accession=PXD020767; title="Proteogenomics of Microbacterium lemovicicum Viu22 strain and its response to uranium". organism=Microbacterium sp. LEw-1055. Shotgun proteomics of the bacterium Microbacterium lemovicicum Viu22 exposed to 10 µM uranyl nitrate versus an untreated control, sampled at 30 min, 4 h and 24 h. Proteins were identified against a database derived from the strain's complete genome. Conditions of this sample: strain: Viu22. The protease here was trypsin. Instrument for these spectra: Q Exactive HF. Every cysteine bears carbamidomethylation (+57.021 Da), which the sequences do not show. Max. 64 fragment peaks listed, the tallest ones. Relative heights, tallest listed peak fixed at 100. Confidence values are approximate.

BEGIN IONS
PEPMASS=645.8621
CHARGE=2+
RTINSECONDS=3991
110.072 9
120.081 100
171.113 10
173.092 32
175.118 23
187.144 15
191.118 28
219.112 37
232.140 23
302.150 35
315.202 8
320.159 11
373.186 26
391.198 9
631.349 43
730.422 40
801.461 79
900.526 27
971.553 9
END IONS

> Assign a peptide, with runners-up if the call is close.
FATAVAVSQAIGR, 99%

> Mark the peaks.
120.081 = imm(F), 171.113 = internal AV, 173.092 = internal AT, 175.118 = y(1), 191.118 = a(2), 219.112 = b(2), 232.140 = y(2), 302.150 = b(3)-H2O, 320.159 = b(3), 373.186 = b(4)-H2O, 391.198 = b(4), 631.349 = y(6), 730.422 = y(7), 801.461 = y(8), 900.526 = y(9), 971.553 = y(10)

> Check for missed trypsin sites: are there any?
No, none.